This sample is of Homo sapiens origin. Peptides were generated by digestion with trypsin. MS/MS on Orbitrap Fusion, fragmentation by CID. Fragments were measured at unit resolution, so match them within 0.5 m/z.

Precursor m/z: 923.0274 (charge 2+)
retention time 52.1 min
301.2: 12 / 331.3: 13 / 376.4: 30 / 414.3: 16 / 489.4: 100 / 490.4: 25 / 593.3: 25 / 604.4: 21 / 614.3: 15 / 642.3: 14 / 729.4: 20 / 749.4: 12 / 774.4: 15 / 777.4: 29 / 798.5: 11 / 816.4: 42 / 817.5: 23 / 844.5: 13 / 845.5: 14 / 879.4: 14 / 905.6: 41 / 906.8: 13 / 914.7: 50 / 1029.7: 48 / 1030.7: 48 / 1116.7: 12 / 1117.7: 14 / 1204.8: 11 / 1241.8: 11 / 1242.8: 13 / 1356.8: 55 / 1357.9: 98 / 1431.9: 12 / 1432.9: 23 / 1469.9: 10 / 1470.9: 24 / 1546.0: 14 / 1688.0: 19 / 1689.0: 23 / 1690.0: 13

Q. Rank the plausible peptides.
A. (tmt)-ALGGNSSPSAK(ac)DIK(tmt)
Certainty: 99%
Other possibilities: nothing close

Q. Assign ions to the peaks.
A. 301.2 b1; 376.4 y1; 414.3 b2; 489.4 y2; 490.4 y2 M+1; 604.4 y3; 614.3 a5; 642.3 b5; 729.4 b6; 774.4 y4; 798.5 b7-H2O; 816.4 b7; 817.5 b7 M+1; 845.5 y5; 1029.7 y7; 1116.7 y8; 1241.8 b11; 1356.8 b12; 1431.9 y12; 1469.9 b13

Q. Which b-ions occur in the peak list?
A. b1, b2, b5, b6, b7, b11, b12 and b13.

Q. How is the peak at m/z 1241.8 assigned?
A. The peak at m/z 1241.8 is the ion b11, which here means the first 11 residues (ALGGNSSPSAK), charge 1+.

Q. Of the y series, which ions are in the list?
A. y1, y2, y3, y4, y5, y7, y8 and y12.

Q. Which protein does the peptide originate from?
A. Large ribosomal subunit protein P2 (RPLP2, P05387), residues 11 to 24.